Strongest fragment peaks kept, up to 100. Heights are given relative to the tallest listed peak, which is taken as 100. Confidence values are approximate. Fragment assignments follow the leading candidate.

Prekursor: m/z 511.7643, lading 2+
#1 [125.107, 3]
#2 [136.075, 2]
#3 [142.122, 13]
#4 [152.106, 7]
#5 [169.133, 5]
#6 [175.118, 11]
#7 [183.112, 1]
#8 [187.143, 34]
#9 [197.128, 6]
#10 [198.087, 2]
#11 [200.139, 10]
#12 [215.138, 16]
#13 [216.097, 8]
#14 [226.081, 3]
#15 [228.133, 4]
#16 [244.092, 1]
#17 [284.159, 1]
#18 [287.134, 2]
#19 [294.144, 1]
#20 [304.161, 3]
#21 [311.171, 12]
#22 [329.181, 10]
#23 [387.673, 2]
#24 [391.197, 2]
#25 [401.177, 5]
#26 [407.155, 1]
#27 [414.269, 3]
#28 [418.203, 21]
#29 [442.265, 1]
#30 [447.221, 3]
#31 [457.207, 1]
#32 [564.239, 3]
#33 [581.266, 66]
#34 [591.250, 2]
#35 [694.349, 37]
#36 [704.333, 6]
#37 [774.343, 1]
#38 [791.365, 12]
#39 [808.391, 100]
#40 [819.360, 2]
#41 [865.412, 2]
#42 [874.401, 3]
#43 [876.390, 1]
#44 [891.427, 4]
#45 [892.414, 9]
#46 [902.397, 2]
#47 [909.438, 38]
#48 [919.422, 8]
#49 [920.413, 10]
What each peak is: 175.118 -> y(1), 304.161 -> y(2), 418.203 -> y(3), 581.266 -> y(4), 694.349 -> y(5), 808.391 -> y(6), 909.438 -> y(7), 215.138 -> b(2), 329.181 -> b(3), 442.265 -> b(4), 287.134 -> y(2)-17, 401.177 -> y(3)-17, 564.239 -> y(4)-17, 791.365 -> y(6)-17, 891.427 -> y(7)-18, 892.414 -> y(7)-17, 197.128 -> b(2)-18, 311.171 -> b(3)-18, 187.143 -> a(2), 414.269 -> a(4), 198.087 -> TN-18 internal, 200.139 -> NL-28 internal, 216.097 -> TN internal, 226.081 -> NE-18 internal, 228.133 -> NL internal, 244.092 -> NE internal, 391.197 -> NLY internal, 407.155 -> YNE internal, 136.075 -> imm Y
Top hit: LTNLYNER (secure)
Modified residues: none
Theoretical neutral mass: 1021.5193 Da
Explained intensity: 85%
Protein match: SprD (sprD, A1E5U4)
Precursor neutral mass: 1021.514 Da
Order not shown by the fragments: none

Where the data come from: The biological source of the sample is Flavobacterium johnsoniae UW101. Digested with trypsin. The spectra were recorded on Orbitrap Fusion Lumos.